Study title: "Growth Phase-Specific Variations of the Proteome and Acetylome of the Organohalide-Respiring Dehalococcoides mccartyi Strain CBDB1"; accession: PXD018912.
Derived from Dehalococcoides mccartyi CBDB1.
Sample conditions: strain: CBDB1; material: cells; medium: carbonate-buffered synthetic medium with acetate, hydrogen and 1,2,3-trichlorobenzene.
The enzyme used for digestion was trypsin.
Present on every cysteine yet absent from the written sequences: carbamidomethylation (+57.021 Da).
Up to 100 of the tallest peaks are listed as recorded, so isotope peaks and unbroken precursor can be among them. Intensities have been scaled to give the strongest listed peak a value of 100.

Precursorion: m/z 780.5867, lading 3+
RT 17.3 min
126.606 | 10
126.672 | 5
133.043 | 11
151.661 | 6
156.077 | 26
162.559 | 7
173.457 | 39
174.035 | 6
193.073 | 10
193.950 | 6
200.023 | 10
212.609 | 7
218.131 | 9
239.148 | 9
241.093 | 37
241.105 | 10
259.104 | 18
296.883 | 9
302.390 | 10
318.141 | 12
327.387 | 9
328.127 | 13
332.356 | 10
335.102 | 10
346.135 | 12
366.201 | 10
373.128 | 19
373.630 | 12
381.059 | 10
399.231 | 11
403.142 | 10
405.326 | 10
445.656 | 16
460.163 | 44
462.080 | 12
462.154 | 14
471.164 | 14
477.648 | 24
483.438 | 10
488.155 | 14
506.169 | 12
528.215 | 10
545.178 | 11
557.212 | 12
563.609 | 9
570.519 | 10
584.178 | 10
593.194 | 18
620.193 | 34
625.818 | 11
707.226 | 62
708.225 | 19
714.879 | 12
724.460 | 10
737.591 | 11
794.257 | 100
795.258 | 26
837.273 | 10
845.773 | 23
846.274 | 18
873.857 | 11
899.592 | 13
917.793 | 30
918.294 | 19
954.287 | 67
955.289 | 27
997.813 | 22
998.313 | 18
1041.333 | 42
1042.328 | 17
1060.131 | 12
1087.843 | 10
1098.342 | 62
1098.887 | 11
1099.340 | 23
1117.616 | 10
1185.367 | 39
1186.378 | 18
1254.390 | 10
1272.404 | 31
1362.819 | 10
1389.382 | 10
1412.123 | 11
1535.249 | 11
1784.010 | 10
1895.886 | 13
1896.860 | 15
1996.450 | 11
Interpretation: [Carbamyl]-GTGSCGSGGGSCSSGSCSSCSGCH (0.75); else other (0.25)
Assignments: C(cam) immonium (133.04) | y1 (156.08) | b3-H2O (241.09) | b3 (259.10) | a4 (318.14) | b4-H2O (328.13) | int SCS (335.10) | b4 (346.14) | y3 (373.13) | y4 (460.16) | y8²⁺ (477.65) | b5-H2O (488.16) | b5 (506.17) | b6-H2O (545.18) | y11-H2O²⁺ (584.18) | y11²⁺ (593.19) | y5 (620.19) | y6 (707.23) | y6+i (708.23) | y7 (794.26) | y7+i (795.26) | y17²⁺ (845.77) | y17²⁺+i (846.27) | y19²⁺ (917.79) | y19²⁺+i (918.29) | y8 (954.29) | y8+i (955.29) | y20²⁺ (997.81) | y20²⁺+i (998.31) | y9 (1041.33) | y9+i (1042.33) | y10 (1098.34) | y10+i (1099.34) | y11 (1185.37) | y11+i (1186.38) | y12-H2O (1254.39) | y12 (1272.40)